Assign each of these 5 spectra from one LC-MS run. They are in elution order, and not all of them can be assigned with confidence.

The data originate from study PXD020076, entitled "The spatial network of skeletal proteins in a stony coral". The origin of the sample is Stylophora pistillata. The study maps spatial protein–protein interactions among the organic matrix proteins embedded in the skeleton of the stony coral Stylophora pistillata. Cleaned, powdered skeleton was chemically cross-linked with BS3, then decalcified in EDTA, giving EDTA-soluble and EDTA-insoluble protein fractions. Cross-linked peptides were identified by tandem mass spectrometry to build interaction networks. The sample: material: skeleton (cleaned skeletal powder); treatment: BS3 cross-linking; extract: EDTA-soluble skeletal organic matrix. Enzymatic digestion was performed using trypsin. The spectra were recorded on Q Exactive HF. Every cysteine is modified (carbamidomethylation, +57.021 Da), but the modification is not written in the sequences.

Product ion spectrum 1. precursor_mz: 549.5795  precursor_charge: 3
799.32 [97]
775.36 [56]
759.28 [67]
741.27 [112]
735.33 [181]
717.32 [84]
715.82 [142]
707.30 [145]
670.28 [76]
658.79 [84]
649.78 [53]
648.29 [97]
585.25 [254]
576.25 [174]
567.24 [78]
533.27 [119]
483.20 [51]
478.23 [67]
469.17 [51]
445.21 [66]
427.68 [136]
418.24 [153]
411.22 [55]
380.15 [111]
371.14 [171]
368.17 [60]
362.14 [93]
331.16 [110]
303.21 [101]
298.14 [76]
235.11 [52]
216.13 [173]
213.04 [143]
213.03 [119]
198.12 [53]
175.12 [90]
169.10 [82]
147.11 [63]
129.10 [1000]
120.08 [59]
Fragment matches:
- immonium F, 120.08
- y1-H2O+, 129.10
- y1+, 147.11
- PA internal, 169.10
- b2-H2O+, 198.12
- b2+, 216.13
- y2+, 303.21
- b3+, 331.16
- y6++, 368.17
- y3+, 418.24
- b4+, 478.23
- y4+, 533.27
- y10-H2O++, 576.25
- y10++, 585.25
- y5+, 648.29
- y11-H2O++, 649.78
- y11++, 658.79
- y12-H2O++, 707.30
- y6-H2O+, 717.32
- y6+, 735.33
- b7+, 799.32
First choice: SKDFPAEISDDDRK plus an aluminium ion in place of three protons (+23.958 Da), site not determined (fairly confident, 90%)

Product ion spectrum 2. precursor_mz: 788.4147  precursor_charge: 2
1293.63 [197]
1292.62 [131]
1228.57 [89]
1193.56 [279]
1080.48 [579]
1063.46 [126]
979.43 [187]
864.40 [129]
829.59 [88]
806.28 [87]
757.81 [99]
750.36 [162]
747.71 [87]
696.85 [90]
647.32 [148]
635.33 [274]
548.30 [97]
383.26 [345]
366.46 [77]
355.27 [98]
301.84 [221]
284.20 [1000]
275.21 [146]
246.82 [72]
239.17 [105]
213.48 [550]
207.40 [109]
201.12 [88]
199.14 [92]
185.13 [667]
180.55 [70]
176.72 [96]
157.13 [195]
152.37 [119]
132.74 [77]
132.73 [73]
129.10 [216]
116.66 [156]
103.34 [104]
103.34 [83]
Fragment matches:
- y1-H2O+, 129.10
- a2+, 157.13
- b2+, 185.13
- VV internal, 199.14
- y2+, 275.21
- b3+, 284.20
- a4+, 355.27
- b4+, 383.26
- y5+, 548.30
- y6+, 635.33
- y7+, 750.36
- y8+, 864.40
- y9+, 979.43
- y10+, 1080.48
- y11+, 1193.56
- y12+, 1292.62
- y12+ iso1, 1293.63
First choice: ALVVITDNN(+0.98)SGTDKK (fairly confident, 95%)
Monoisotopic mass: 1574.8152 Da
Explained intensity: 63%
Bond coverage: 10 of 14

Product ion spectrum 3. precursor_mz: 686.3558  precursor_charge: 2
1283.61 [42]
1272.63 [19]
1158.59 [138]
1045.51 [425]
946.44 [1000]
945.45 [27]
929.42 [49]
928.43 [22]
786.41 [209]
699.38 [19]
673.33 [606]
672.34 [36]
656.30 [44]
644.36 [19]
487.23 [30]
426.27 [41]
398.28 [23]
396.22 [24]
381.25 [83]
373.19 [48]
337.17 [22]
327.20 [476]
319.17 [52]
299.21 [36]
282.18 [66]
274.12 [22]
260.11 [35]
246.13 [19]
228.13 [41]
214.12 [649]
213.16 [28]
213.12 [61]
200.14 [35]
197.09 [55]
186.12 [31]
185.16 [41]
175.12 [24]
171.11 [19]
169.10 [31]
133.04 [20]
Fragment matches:
- immonium C(cam), 133.04
- y1+, 175.12
- LV-CO internal, 185.16
- a2+, 186.12
- b2-NH3+, 197.09
- NL-CO internal, 200.14
- LV internal, 213.16
- b2+, 214.12
- NL internal, 228.13
- CL-CO internal, 246.13
- VC internal, 260.11
- CL internal, 274.12
- a3+, 299.21
- y3+, 319.17
- b3+, 327.20
- y6++, 337.17
- LVC internal, 373.19
- a4+, 398.28
- b4+, 426.27
- NLVC internal, 487.23
- y6-NH3+, 656.30
- y6+, 673.33
- b6+, 699.38
- y7+, 786.41
- y8-H2O+, 928.43
- y8-NH3+, 929.42
- y8+, 946.44
- y9+, 1045.51
- y10+, 1158.59
- y11+, 1272.63
First choice: VNLVCLPQQ(+0.98)GSR (leaning, 65%) or VNLVCLPQ(+0.98)QGSR (doubtful, 30%)

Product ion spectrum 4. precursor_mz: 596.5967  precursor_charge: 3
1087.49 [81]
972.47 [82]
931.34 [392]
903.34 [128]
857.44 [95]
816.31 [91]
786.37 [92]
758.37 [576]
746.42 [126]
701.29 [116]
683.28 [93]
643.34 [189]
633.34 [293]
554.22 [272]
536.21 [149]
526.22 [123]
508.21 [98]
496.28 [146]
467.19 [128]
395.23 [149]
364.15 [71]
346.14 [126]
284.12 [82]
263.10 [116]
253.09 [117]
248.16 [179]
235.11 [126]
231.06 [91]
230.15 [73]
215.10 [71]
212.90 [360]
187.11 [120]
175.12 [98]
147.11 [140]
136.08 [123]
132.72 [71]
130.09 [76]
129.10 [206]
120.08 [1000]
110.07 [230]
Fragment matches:
- immonium H, 110.07
- immonium F, 120.08
- y1-H2O+, 129.10
- y1-NH3+, 130.09
- y1+, 147.11
- S(+27.99)V-CO internal, 187.11
- S(+27.99)V internal, 215.10
- y2-H2O+, 230.15
- DD internal, 231.06
- SF internal, 235.11
- y2+, 248.16
- b2+, 253.09
- FD internal, 263.10
- DFT-H2O internal, 346.14
- DFT internal, 364.15
- y3+, 395.23
- b4+, 467.19
- y4+, 496.28
- a5+, 526.22
- b5-H2O+, 536.21
- b5+, 554.22
- y5+, 643.34
- b6-H2O+, 683.28
- b6+, 701.29
- y6+, 758.37
- b7+, 816.31
- y7+, 857.44
- a8+, 903.34
- b8+, 931.34
- y8+, 972.47
- y9+, 1087.49
First choice: HS(+27.99)VDSFDDVDFTFTK (tentative, 55%) or (+27.99)-HSVDSFDDVDFTFTK (doubtful, 30%)

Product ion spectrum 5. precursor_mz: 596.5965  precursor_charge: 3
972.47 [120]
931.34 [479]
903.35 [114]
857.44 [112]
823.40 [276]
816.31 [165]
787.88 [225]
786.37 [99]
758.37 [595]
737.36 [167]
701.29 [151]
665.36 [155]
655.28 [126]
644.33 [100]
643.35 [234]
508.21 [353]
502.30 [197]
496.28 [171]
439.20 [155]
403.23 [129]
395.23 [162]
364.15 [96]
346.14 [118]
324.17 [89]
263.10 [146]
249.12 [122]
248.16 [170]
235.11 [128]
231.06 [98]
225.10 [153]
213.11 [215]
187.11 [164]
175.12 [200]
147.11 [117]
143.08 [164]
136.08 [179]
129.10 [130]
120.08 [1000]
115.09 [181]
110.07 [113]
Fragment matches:
- immonium H, 110.07
- immonium F, 120.08
- y1-H2O+, 129.10
- y1+, 147.11
- SV internal, 187.11
- b2+, 225.10
- DS(+27.99) internal, 231.06
- S(+27.99)F-CO internal, 235.11
- y2+, 248.16
- FT internal, 249.12
- S(+27.99)F internal, 263.10
- b3+, 324.17
- DFT-H2O internal, 346.14
- DFT internal, 364.15
- y3+, 395.23
- b4+, 439.20
- y4+, 496.28
- y5+, 643.35
- b6+, 701.29
- y6+, 758.37
- b7+, 816.31
- y7+, 857.44
- a8+, 903.35
- b8+, 931.34
- y8+, 972.47
First choice: HSVDS(+27.99)FDDVDFTFTK (leaning, 70%) or another sequence or form (doubtful, 30%)